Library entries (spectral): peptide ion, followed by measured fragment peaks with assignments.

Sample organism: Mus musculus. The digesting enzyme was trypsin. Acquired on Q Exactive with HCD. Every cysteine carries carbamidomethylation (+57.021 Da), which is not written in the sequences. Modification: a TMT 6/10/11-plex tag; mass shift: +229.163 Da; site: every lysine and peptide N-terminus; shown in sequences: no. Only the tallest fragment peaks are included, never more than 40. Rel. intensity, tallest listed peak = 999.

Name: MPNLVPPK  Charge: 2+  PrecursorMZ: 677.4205
110.072	174	?
120.081	36	?
136.076	29	?
138.055	29	?
173.150	69	?
175.119	28	?
176.160	64	?
186.153	41	?
188.160	52	?
197.129	24	int VP
212.103	210	int PN
229.167	46	?
230.170	999	whole tag
248.181	190	?
297.192	21	?
325.187	230	int PNL
333.216	310	a1
361.211	501	b1
375.272	28	?
376.276	651	y1
396.261	35	?
413.252	67	?
415.266	45	?
416.262	31	?
424.255	53	int PNLV
473.329	266	y2
489.360	21	?
544.313	29	a3
552.371	68	y3-H2O
569.378	48	?
570.381	985	y3
572.307	148	b3
657.396	181	a4
669.450	77	y4
685.390	323	b4
756.464	77	a5
784.459	221	b5
993.628	47	y7
1195.643	43	?
1197.648	41	?
P(correct): 99%